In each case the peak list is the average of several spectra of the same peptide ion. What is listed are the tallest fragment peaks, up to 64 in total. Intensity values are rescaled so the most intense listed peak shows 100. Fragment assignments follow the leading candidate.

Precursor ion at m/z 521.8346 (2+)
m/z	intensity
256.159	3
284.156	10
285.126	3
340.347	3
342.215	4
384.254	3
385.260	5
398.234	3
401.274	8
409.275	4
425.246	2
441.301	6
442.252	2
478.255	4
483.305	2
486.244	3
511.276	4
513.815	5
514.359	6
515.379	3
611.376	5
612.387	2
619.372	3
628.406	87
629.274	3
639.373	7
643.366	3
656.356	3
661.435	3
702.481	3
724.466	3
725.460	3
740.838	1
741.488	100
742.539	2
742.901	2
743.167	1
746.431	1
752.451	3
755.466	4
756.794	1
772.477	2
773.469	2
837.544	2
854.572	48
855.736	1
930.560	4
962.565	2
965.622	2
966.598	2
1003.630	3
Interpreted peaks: y3 +LLR 401.274, y4 +L 514.359, y5 +N 628.406, y6 +I 741.488, y7 +I 854.572, b7 755.466, y3-NH3 384.254, y5-NH3 611.376, y6-NH3 724.466, y7-NH3 837.544, b3-H2O 284.156, b5-H2O 511.276, y5-NH3 isotope 612.387, y6-NH3 isotope 725.460
Sequence: STIINLLLR
Conf.: firm, 99%
PTMs: none; Chemical formula: C47H87N13O13; Calculated monoisotopic mass: 1041.6546 Da; Backbone bonds with an ion: 6 of 8; Order not shown by the fragments: S1-T2, L8-R9

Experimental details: The sample was sourced from Zea mays. The fragments were produced by CID.